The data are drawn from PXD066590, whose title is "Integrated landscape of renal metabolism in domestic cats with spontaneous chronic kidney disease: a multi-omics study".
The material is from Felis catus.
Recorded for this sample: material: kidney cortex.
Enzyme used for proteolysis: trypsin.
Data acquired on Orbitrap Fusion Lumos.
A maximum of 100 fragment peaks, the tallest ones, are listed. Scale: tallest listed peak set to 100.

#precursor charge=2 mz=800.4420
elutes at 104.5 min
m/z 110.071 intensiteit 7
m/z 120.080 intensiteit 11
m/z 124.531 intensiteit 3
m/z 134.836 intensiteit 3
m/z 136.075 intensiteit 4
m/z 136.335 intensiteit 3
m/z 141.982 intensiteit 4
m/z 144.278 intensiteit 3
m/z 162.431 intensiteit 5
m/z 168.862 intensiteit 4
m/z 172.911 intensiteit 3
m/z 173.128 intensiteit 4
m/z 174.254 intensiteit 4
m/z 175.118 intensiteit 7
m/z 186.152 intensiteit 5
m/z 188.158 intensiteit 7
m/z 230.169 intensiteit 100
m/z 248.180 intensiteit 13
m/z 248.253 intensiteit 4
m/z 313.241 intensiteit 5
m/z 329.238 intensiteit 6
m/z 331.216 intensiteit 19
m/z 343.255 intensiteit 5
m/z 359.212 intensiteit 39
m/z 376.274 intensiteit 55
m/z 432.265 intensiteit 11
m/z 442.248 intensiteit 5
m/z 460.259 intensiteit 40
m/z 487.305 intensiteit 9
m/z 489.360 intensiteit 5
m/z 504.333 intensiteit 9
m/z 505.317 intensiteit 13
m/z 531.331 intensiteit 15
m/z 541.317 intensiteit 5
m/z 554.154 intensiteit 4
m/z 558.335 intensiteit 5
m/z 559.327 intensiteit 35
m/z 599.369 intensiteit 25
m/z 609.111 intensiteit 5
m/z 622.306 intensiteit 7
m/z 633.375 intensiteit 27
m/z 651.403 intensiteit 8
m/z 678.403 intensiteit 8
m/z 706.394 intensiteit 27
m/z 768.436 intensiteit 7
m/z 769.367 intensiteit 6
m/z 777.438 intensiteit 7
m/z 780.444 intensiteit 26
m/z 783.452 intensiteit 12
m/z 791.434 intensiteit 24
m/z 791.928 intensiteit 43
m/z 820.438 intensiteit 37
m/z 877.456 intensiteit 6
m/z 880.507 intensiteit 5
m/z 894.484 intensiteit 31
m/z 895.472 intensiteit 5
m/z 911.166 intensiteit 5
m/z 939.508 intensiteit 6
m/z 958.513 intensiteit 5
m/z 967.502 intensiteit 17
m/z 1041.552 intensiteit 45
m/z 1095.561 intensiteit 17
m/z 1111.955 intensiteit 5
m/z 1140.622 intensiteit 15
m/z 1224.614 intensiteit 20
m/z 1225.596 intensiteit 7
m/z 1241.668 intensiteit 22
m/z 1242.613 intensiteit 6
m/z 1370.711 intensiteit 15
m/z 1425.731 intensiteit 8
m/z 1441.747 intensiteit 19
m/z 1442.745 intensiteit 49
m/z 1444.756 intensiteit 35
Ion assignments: 376.274 [y1] | 505.317 [y2] | 633.375 [y3] | 780.444 [y4] | 894.484 [y5] | 1041.552 [y6] | 1140.622 [y7] | 1241.668 [y8] | 359.212 [b1] | 460.259 [b2] | 559.327 [b3] | 706.394 [b4] | 820.438 [b5] | 967.502 [b6] | 1095.561 [b7] | 1224.614 [b8] | 487.305 [y2-H2O] | 877.456 [y5-NH3] | 442.248 [b2-H2O] | 541.317 [b3-H2O] | 331.216 [a1] | 432.265 [a2] | 531.331 [a3] | 678.403 [a4] | 939.508 [a6] | 791.434 [prec-H2O++] | 791.928 [prec-NH3++] | 120.080 [immonium F] | 230.169 [whole tag]
Plausible peptides:
1) [+229.1629]-ETVFNFQEK[+229.1629] [confident, 99%]
PTMs: a TMT 6/10/11-plex tag on the N-terminus and a TMT 6/10/11-plex tag on K9
Molecular formula: C68[13C]8H116N14[15N]2O21
Monoisotopic mass: 1598.8710 Da
Mass error: -1.0 ppm
Explained intensity: 67%
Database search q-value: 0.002
Protein: AAA+ ATPase domain-containing protein (DYNC1H1, A0ABI7XU61)
Residues: 838-846
Protein's organism: Felis catus
Neutral mass: 1598.869 Da